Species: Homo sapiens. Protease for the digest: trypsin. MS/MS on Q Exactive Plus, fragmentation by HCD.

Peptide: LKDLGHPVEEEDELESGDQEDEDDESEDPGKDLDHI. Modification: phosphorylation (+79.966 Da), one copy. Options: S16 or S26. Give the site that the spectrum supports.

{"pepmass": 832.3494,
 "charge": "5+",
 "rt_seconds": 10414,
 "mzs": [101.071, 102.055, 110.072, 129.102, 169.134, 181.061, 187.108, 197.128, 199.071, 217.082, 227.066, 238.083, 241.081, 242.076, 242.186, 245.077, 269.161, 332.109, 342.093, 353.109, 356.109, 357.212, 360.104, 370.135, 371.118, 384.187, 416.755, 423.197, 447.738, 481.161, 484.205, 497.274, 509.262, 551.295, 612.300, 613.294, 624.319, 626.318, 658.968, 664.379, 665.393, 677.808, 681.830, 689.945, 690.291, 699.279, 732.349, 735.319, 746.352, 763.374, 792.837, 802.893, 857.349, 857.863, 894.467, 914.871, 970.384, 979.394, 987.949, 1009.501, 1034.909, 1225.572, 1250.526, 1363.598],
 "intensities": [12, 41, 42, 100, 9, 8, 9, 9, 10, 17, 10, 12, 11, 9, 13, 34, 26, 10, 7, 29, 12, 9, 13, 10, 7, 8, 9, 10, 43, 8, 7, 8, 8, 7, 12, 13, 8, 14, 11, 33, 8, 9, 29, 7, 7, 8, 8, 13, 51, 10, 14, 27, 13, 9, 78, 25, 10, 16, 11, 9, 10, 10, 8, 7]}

Assigned site S16: LKDLGHPVEEEDELES[Phospho]GDQEDEDDESEDPGKDLDHI. On the basis of y14++ at 792.837, y16++ at 914.871 and y17++ at 979.394, the site that fits is S16, not S26.

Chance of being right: 99%
Annotated peaks: 269.161 is y2; 384.187 is y3; 497.274 is y4; 612.300 is y5; 894.467 is y8; 447.738 is y8++; 1009.501 is y9; 1225.572 is y11; 613.294 is y11++; 677.808 is y12++; 735.319 is y13++; 792.837 is y14++; 857.349 is y15++; 914.871 is y16++; 979.394 is y17++; 242.186 is b2; 357.212 is b3; 664.379 is b6; 624.319 is b11++; 681.830 is b12++; 746.352 is b13++; 802.893 is b14++; 970.384 is y17-H2O++; 1034.909 is y18-NH3++; 987.949 is b18-H3PO4++; 169.134 is int(PV-CO); 197.128 is int(PV); 199.071 is int(ES-H2O); 217.082 is int(ES); 227.066 is int(ED-H2O); 245.077 is int(ED); 332.109 is int(DES); 342.093 is int(DED-H2O); 360.104 is int(DED); 423.197 is int(DLGH); 626.318 is int(PGKDLD); 699.279 is int(PVEEED); 101.071 is immonium Q; 102.055 is immonium E; 110.072 is immonium H